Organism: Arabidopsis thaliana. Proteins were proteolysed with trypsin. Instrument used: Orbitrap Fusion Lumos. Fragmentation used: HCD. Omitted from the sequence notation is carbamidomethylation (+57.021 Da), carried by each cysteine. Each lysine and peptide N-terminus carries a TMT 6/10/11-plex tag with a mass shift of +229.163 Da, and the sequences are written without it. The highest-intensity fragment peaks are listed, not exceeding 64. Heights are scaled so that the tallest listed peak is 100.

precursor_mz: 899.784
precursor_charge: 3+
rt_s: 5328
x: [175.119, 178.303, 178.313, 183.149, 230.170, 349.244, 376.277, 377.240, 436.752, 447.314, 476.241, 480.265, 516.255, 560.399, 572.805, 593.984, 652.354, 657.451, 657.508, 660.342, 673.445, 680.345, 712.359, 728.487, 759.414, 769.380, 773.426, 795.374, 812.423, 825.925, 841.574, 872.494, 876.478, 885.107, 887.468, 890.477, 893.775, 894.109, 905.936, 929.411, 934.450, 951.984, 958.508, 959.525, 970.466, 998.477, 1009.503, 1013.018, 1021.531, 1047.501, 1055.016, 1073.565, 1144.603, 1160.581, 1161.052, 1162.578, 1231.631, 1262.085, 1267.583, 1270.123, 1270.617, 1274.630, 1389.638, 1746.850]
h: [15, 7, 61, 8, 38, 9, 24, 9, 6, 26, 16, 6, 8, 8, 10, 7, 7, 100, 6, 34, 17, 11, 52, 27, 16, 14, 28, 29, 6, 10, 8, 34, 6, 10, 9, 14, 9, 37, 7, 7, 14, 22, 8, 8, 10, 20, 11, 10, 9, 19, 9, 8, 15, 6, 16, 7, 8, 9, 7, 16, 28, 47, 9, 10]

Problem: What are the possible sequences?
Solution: FSSEDRPLFDNLCQGLTNAQR 99%

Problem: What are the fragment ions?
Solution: y1+ (175.119), y7+ (759.414), y8+ (887.468), y9+ (1047.501), y10+ (1160.581), y11+ (1274.630), y15+ (1746.850), y16++ (951.984), y17++ (1009.503), y20++ (1161.052), b1+ (377.240), b4+ (680.345), b5+ (795.374), b6++ (476.241), b10++ (712.359), b11++ (769.380), b12++ (825.925), b13++ (905.936), b15++ (998.477), b16++ (1055.016), b6-NH3+ (934.450), b7-NH3++ (516.255), a1+ (349.244), a4+ (652.354), parent-H2O+++ (893.775), parent-NH3+++ (894.109), tag ion (230.170)

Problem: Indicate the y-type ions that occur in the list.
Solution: y1, y7, y8, y9, y10, y11, y15, y16, y17 and y20.